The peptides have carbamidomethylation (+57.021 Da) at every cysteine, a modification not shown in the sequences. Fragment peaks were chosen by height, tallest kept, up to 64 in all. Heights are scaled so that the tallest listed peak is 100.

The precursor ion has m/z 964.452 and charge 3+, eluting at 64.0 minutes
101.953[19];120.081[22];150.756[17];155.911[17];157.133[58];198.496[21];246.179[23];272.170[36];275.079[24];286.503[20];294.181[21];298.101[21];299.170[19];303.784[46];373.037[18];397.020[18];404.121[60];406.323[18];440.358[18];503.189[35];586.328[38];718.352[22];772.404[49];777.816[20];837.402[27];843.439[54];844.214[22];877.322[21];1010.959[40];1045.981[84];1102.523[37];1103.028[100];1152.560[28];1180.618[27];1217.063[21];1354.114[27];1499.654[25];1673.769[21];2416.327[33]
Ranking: unassigned

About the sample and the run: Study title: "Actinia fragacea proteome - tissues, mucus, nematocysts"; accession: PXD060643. The sample comes from Actinia fragacea. The sample: extract: SDT buffer protein extract, trypsin digest. Proteins were subjected to digestion with trypsin. Setup: Q Exactive HF, HCD.